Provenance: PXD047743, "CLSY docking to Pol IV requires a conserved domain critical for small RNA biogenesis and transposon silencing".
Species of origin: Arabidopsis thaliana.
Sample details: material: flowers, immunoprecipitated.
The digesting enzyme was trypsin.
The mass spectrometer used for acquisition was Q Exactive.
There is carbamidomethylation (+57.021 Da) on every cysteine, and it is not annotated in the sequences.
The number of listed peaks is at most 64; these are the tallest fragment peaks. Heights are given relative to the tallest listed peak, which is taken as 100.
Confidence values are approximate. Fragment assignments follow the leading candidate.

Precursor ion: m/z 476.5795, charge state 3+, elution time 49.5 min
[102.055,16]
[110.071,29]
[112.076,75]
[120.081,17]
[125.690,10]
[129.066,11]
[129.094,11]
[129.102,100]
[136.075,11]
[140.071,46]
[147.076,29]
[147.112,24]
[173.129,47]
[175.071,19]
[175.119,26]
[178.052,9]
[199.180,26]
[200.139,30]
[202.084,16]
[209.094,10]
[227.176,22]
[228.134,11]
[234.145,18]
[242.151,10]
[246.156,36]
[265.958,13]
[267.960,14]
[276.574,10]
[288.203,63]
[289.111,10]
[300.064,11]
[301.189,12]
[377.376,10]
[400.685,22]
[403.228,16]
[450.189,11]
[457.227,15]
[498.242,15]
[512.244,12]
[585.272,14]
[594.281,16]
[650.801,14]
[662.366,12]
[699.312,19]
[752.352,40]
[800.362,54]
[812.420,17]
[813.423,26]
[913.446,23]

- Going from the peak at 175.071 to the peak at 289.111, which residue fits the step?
  The gap amounts to 114.040; the matching residue is asparagine (N) at residue mass 114.043.

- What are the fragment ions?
  - y1 +R, 175.119
- y2 +A, 246.156
- y4 +HD, 498.242
- y5 +S, 585.272
- y6 +N, 699.312
- y7 +T, 800.362
- y7²⁺, 400.685
- y8 +L, 913.446
- y8²⁺, 457.227
- b2 +SS, 175.071
- b3 +N, 289.111
- a2, 147.076
- imm H, 110.071

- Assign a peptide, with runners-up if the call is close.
  SSNILLTNSHDAR [0.99]

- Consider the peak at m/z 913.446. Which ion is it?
  The signal at m/z 913.446 is annotated y8: the last 8 residues (LTNSHDAR), charge 1+.